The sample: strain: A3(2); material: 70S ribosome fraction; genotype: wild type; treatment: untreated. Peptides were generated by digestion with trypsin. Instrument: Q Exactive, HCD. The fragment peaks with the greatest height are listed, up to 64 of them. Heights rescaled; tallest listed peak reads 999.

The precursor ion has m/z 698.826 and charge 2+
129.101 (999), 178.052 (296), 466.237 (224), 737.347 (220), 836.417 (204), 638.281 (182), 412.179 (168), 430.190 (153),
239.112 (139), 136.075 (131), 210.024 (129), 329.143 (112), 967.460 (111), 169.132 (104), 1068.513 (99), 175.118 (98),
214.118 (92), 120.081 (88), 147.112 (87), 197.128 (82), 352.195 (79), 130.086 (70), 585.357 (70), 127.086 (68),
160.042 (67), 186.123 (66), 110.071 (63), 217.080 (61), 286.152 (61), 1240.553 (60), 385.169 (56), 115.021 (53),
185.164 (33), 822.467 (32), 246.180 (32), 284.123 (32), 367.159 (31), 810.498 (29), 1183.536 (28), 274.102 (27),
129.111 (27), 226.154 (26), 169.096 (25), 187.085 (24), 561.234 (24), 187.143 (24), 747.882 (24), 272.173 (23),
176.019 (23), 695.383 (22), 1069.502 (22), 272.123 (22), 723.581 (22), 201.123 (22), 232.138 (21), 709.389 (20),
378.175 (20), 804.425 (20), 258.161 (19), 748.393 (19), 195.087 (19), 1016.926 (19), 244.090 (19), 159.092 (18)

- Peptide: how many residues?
  Peptide length = 13 residues.

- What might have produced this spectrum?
  1. [Carbamidomethyl]-VGDTMVVGDAYGR	90%

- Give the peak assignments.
  129.101 = a1 | 129.111 = imm(R) | 136.075 = imm(Y) | 175.118 = y1 | 186.123 = a2 | 214.118 = b2 | 217.080 = int. DT | 232.138 = y2 | 244.090 = int. GDA | 272.123 = int. VGD | 274.102 = int. GDT | 329.143 = b3 | 378.175 = y3-17 | 412.179 = b4-18 | 430.190 = b4 | 466.237 = y4 | 561.234 = b5 | 638.281 = y6 | 737.347 = y7 | 836.417 = y8 | 967.460 = y9 | 1068.513 = y10 | 1183.536 = y11 | 1240.553 = y12